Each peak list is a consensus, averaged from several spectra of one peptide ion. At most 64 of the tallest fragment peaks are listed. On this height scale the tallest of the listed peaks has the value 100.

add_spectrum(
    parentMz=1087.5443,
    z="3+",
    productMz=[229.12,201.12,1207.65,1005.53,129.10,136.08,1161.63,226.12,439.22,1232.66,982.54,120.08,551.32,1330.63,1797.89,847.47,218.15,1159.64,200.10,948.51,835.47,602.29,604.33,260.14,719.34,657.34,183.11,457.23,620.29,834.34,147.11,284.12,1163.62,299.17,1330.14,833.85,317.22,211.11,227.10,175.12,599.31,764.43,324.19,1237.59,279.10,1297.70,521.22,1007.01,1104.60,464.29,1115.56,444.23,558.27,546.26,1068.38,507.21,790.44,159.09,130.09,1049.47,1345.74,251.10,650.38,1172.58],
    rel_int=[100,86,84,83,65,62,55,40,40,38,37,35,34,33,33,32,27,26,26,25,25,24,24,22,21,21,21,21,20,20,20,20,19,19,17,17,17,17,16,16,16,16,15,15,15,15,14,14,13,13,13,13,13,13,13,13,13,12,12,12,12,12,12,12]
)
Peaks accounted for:
147.11 y1 +K
218.15 y2 +A
317.22 y3 +V
464.29 y4 +F
551.32 y5 +S
650.38 y6 +V
764.43 y7 +N
835.47 y8 +A
982.54 y9 +F
1207.65 y11 +PQ
604.33 y11++
1797.89 y17
229.12 b2 +EV
457.23 b4 +ID
620.29 b5 +Y
129.10 y1-H2O
130.09 y1-NH3
211.11 b2-H2O
324.19 b3-H2O
439.22 b4-H2O
602.29 b5-H2O
201.12 a2
226.12 internal PQ
251.10 internal DY-CO
260.14 internal MK
279.10 internal DY
444.23 internal PQFA
558.27 internal PQFAN
657.34 internal PQFANV
120.08 imm F
136.08 imm Y
Likeliest peptide: EVIDYLTAVAQ[Deamidated]MKPDSGAYPQFANVSFVAK
ID confidence: high, 90%
Mods: deamidation on Q11 | Explained intensity: 58% | Bonds covered: 14 of 29 | Protein match: Protein UshA (ushA, P07024) | Stretches of unproven order: E1-V2, I3-D4, L6-K13, P14-Y19, P20-Q21

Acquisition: Origin (species): Escherichia coli. Peptide fragmentation: HCD.